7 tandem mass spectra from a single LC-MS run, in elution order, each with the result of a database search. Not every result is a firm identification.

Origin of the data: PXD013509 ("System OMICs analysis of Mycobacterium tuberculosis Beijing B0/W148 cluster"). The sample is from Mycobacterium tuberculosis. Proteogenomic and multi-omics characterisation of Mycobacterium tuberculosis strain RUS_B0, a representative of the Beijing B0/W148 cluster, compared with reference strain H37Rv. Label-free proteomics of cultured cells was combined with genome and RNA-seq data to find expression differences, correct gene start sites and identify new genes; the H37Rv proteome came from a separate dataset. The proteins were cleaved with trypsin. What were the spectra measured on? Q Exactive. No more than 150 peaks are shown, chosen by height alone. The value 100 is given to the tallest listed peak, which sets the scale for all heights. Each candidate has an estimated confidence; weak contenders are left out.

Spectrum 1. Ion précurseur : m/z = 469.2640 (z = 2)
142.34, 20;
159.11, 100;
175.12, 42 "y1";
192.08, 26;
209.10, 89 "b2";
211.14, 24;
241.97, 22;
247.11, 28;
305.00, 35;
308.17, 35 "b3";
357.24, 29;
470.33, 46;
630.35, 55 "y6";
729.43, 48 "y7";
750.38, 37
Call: AHVAAELAR (good, 90%)

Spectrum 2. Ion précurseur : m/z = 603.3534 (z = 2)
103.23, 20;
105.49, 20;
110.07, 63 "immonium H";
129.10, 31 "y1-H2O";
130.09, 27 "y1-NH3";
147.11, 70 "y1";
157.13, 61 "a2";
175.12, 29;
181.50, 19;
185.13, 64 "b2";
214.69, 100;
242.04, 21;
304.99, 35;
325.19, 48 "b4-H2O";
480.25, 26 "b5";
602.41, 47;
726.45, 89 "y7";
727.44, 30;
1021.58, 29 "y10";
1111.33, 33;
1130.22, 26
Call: ALASHPNIVGVK (good, 90%)

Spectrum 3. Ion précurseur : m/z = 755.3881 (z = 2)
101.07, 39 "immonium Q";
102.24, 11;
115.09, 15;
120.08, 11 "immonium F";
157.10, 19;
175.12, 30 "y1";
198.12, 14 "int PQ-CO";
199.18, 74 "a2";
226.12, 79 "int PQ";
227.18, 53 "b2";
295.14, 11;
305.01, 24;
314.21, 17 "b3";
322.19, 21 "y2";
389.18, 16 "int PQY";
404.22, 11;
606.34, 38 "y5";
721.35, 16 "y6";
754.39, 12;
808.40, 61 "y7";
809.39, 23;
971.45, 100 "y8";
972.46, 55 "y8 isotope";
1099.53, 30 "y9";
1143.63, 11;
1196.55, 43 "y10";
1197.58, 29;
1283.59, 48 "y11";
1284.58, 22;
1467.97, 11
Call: LISPQYSDNAVFR (firm, 99%)

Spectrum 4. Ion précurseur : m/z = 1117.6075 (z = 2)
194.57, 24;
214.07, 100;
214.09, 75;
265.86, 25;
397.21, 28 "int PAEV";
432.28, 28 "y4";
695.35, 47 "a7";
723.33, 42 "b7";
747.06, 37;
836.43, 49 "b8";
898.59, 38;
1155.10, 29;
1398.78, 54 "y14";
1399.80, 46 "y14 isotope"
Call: SIAEQGHLPAEVLDTAAVTIAK (tentative, 60%)

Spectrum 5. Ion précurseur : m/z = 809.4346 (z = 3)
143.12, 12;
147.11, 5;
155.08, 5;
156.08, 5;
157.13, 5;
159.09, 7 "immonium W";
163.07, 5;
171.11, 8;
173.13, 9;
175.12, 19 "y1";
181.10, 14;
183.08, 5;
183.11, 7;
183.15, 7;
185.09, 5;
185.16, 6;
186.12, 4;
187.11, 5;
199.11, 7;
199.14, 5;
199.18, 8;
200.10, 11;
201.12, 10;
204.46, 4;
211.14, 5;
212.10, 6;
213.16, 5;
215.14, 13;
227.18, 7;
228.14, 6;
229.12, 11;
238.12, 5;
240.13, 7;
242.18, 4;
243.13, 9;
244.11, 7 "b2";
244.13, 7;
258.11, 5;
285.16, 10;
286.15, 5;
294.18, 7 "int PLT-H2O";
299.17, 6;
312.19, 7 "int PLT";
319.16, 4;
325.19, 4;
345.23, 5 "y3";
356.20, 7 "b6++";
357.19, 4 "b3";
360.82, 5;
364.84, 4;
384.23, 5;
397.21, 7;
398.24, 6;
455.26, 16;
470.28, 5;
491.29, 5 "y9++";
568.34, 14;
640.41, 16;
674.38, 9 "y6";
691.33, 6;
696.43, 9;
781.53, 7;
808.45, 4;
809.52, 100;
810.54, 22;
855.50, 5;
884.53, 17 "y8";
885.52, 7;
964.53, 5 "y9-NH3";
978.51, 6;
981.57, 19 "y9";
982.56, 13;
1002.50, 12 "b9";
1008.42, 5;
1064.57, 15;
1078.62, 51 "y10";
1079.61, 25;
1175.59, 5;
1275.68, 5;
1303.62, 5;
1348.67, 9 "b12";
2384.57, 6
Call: GWLEKPSGFFAQPPPLTEVAVR (good, 90%)

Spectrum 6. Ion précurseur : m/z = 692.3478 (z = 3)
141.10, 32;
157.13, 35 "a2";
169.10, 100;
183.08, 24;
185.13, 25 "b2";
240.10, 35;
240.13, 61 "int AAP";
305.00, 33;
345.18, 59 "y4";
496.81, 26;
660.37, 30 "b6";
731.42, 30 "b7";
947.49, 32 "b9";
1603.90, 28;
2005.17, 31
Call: ALAQYLADTLAEEQAAAPAAS (good, 90%)

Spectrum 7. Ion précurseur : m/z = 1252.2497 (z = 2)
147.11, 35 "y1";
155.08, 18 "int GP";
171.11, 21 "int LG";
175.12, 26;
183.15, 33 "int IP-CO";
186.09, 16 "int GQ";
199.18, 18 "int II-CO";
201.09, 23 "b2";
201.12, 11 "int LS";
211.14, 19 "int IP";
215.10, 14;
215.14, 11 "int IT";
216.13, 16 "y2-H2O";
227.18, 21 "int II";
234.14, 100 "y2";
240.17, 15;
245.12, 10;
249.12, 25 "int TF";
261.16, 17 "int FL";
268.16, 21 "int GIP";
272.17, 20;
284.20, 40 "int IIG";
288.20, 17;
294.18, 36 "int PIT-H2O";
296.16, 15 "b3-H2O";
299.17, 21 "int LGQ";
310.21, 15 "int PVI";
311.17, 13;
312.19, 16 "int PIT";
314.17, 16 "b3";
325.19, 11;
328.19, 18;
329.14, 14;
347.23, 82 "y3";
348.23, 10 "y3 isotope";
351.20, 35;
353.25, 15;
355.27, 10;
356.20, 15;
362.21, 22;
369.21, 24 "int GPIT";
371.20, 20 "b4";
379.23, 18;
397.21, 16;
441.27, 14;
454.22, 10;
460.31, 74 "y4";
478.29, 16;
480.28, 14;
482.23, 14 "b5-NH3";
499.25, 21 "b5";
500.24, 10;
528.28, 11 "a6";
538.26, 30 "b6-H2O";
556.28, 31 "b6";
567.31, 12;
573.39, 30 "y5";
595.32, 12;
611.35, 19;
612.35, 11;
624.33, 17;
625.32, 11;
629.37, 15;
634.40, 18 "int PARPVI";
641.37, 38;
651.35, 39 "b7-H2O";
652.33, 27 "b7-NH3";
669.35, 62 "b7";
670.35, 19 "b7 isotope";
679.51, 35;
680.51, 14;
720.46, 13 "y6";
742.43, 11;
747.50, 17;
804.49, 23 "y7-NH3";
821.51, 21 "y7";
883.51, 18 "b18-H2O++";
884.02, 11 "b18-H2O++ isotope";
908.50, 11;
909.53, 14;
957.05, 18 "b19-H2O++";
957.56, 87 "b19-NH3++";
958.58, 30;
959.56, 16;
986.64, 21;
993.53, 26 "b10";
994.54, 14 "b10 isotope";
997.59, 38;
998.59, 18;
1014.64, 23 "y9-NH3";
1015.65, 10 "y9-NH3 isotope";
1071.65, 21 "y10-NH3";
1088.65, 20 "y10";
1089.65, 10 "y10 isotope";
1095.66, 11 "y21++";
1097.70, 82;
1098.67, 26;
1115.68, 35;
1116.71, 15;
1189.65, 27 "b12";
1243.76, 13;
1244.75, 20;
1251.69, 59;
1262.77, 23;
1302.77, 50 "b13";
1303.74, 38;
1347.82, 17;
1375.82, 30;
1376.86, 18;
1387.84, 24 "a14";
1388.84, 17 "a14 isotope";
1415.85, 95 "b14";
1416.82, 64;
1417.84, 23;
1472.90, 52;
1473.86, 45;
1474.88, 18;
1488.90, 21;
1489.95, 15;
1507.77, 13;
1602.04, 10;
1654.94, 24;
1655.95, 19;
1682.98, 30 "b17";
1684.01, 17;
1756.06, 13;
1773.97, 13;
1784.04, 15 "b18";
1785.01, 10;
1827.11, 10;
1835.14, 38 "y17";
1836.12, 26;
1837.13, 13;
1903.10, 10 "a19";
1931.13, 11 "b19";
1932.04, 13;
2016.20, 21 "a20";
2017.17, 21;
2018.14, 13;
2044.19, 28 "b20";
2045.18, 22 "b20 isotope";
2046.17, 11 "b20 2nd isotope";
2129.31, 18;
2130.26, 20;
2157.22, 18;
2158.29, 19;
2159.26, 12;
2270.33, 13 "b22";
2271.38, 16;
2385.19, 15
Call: EALGQGIPARPVIIGPITFLLLSK (firm, 99%)